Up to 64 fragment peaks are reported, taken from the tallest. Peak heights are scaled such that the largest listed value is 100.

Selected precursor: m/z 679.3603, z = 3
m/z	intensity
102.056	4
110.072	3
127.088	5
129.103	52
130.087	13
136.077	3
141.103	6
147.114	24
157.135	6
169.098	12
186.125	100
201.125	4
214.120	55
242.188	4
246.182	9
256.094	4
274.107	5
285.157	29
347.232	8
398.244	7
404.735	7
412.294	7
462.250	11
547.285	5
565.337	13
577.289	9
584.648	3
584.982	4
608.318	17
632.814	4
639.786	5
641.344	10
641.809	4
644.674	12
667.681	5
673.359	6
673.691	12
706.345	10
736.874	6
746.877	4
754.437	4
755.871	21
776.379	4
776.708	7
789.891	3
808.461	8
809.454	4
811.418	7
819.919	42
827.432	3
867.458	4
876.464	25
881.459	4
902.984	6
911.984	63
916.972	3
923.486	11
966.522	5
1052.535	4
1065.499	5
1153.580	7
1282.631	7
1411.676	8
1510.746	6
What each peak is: 147.114 is y1, 246.182 is y2, 347.232 is y3, 565.337 is y5, 808.461 is y7, 404.735 is y7 2+, 923.486 is y8, 462.250 is y8 2+, 1052.535 is y9, 1153.580 is y10, 577.289 is y10 2+, 1282.631 is y11, 641.809 is y11 2+, 1411.676 is y12, 706.345 is y12 2+, 1510.746 is y13, 755.871 is y13 2+, 819.919 is y14 2+, 876.464 is y15 2+, 584.648 is y15 3+, 911.984 is y16 2+, 641.344 is y17 3+, 214.120 is b2, 285.157 is b3, 398.244 is b4, 754.437 is b7, 129.103 is y1-H2O, 130.087 is y1-NH3, 632.814 is y11-H2O 2+, 746.877 is y13-H2O 2+, 811.418 is y14-NH3 2+, 867.458 is y15-H2O 2+, 902.984 is y16-H2O 2+, 966.522 is b9-H2O, 186.125 is a2, 673.359 is precursor-H2O 3+, 673.691 is precursor-NH3 3+, 201.125 is int(TV), 242.188 is int(IK), 412.294 is int(VAIK), 102.056 is imm(E), 584.982 is y15 3+ isotope
Rank 1: NVAIKVEETEDKDAFTVK 0.99
PTMs: none; Formula: C89H146N22O32; Calculated mass: 2035.0474 Da; Error: +5.8 ppm; Bonds covered: 15 of 17; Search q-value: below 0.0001; Neutral mass: 2035.059 Da; Order taken from the database: K12-D13, A14-F15

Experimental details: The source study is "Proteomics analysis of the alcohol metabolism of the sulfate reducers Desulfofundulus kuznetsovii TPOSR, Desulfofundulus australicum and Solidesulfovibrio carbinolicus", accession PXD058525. Sample conditions: material: cells; genotype: wild type; treatment: electron donor: ethanol; dose: 20 mM; medium: sulfate basal medium with cobalt and vitamin B12; time: mid-exponential phase. The protein sample was treated with trypsin for digestion. Mass spectrometer Orbitrap Exploris 480, fragmentation HCD.